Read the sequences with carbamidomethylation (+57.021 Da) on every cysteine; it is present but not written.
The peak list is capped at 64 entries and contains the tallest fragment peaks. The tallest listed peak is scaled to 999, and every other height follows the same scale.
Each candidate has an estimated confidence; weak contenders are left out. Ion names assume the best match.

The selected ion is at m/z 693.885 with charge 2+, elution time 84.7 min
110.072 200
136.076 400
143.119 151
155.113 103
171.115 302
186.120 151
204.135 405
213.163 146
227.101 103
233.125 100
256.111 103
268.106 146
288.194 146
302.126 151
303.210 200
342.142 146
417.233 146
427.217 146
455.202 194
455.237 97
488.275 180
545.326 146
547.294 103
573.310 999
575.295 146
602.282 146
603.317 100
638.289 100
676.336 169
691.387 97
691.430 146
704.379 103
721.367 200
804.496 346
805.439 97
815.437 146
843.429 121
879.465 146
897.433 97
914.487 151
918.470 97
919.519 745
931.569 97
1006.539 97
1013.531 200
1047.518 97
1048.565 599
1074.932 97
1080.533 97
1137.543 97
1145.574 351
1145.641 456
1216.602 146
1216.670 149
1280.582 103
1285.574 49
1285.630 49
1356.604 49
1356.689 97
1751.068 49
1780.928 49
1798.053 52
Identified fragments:
y2 +GK	204.135
y7	804.496
y8 +D	919.519
y9 +E	1048.565
y10 +P	1145.641
y10++	573.310
y11 +A	1216.670
b2 +GI	171.115
b8	843.429
a2	143.119
PEDIF internal	602.282
Match: GIAPEDIFQLVGK (0.99)
Modifications: none | Explained intensity: 40% | Backbone bonds with an ion: 7 of 12 | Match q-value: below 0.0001 | Observed mass: 1385.755 Da | Residues the ladder does not order: G1-I2, I7-F8, Q9-V11, G12-K13

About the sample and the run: Material from Cyprinus carpio was analysed. Sample conditions: material: skin mucus; treatment: non-exposed control; group: non-exposed control. Digestion enzyme: trypsin. MS/MS acquired on TripleTOF 5600.